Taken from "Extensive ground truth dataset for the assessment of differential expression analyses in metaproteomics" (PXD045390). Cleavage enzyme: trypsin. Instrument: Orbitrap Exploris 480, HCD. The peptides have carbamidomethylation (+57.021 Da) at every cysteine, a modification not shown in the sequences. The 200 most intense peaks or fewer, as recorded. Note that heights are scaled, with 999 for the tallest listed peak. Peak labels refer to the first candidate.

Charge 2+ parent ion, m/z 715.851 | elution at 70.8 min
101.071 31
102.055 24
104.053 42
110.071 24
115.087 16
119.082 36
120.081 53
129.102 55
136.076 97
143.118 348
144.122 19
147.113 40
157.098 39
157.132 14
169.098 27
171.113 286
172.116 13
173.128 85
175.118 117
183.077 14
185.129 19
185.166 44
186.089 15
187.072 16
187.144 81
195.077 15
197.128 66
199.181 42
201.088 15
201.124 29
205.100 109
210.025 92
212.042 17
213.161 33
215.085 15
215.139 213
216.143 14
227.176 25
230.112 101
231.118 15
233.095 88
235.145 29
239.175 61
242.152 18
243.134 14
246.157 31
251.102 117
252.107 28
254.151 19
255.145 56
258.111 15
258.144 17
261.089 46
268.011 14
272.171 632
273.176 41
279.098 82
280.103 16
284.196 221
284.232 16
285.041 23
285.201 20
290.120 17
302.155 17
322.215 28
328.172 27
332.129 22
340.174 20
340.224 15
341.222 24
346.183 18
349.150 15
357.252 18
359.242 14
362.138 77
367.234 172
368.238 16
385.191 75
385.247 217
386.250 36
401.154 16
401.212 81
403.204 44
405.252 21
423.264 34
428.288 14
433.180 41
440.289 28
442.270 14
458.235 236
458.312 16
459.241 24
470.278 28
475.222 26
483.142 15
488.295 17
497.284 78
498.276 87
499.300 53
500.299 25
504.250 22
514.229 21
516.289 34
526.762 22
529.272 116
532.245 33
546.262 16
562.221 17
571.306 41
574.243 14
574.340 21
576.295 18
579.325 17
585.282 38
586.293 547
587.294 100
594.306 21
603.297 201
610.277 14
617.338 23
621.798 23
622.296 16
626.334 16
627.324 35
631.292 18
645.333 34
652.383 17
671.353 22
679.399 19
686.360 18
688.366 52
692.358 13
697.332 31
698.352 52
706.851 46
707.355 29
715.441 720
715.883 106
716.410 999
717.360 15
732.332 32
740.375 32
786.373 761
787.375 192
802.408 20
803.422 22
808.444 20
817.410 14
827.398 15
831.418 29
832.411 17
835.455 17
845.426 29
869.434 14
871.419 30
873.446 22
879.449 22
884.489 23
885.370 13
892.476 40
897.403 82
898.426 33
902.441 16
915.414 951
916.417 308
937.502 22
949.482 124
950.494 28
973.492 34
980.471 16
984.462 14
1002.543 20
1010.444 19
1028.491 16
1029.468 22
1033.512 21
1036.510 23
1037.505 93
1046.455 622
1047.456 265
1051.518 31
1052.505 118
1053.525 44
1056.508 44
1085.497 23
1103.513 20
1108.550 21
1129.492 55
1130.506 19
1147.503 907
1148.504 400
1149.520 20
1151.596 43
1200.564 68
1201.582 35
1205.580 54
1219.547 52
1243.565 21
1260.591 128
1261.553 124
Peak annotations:
Imm-E: 102.055
Imm-M: 104.053
a2: 143.118
a2 iso1: 144.122
b2: 171.113
b2 iso1: 172.116
y1: 175.118
internal EA-H2O: 183.077
internal GAG: 186.089
internal EG: 187.072
internal IT-CO: 187.144
internal IT-H2O: 197.128
internal II-CO: 199.181
internal EA: 201.088
internal TM-CO: 205.100
internal TM-H2O: 215.085
internal IT: 215.139
internal IT iso1: 216.143
internal II: 227.176
internal TM: 233.095
y2-NH3: 255.145
internal ME: 261.089
y2: 272.171
y2 iso1: 273.176
b3: 284.196
b3 iso1: 285.201
internal MEA: 332.129
a4: 357.252
internal TME: 362.138
b4-H2O: 367.234
b4-H2O iso1: 368.238
b4: 385.247
b4 iso1: 386.250
y3: 401.212
y4: 458.235
y4 iso1: 459.241
internal ITME: 475.222
b5-H2O: 498.276
b5: 516.289
y5: 529.272
y6: 586.293
y6 iso1: 587.294
y12-H2O^2+: 621.798
y12-H2O^2+ iso1: 622.296
y7-H2O: 697.332
b7-H2O: 698.352
precursor-H2O^2+: 706.851
precursor-H2O^2+ iso1: 707.355
y8: 786.373
y8 iso1: 787.375
b8-H2O: 827.398
y9-H2O: 897.403
y9: 915.414
y9 iso1: 916.417
y10: 1046.455
y10 iso1: 1047.456
y11-H2O: 1129.492
y11: 1147.503
y11 iso1: 1148.504
y12-NH3: 1243.565
y12: 1260.591
Proposed sequence: GIITMEAEGAGEPR
Posterior probability: 99%
Other contenders: none
Modified residues: none
Calculated mass: 1429.6871 Da
Matched intensity: 59%
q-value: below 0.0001
Observed mass: 1429.687 Da
Order not shown by the fragments: G1-I2, A7-E8